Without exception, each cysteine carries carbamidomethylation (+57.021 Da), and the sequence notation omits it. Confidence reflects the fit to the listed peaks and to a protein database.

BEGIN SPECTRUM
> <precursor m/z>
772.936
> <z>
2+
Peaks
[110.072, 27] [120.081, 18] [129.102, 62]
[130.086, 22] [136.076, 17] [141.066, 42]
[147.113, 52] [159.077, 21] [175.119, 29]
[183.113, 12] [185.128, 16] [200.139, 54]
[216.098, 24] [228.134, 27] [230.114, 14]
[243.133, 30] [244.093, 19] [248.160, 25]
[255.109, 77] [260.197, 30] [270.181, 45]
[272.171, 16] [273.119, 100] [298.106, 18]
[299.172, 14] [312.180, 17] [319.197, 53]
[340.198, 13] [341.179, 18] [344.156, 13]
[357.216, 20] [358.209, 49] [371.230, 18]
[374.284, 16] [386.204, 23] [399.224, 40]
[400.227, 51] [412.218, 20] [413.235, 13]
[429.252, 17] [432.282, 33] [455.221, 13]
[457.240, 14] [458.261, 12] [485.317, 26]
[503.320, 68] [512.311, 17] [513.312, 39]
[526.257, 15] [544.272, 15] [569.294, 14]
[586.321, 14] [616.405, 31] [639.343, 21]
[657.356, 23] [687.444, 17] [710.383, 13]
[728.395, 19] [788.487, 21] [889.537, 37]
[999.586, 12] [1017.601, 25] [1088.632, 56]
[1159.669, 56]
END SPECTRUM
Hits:
* GTNIAAQTTAIAIATK, probability 0.99
Elemental formula: C66H117N19O23; Calculated monoisotopic mass: 1543.8570 Da; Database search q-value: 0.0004; Measured neutral mass: 1543.857 Da; Order taken from the database: G1-T2
Peak annotations: 129.10 (y1-H2O), 130.09 (y1-NH3), 141.07 (b2-H2O), 147.11 (y1), 159.08 (b2), 185.13 (int IA), 200.14 (int NI-CO), 216.10 (int TN), 228.13 (int NI), 230.11 (int QT), 248.16 (y2), 255.11 (b3-H2O), 273.12 (b3), 299.17 (int NIA), 319.20 (y3), 357.22 (int TAIA), 358.21 (a4), 386.20 (b4), 432.28 (y4), 457.24 (b5), 503.32 (y5), 616.41 (y6), 687.44 (y7), 788.49 (y8), 889.54 (y9), 999.59 (y10-H2O), 1017.60 (y10), 1088.63 (y11), 1159.67 (y12)

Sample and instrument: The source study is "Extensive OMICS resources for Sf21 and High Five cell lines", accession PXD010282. Species in the dataset: Spodoptera frugiperda and Trichoplusia ni. Sample conditions: strain: Sf21; material: cells; extract: tryptic peptides, high pH reversed-phase prefractionated; method: MaxQuant Andromeda peak list, HCD FTMS. Proteolytic enzyme: trypsin. Fragments with a clear isotope pattern were recalculated as singly charged ions.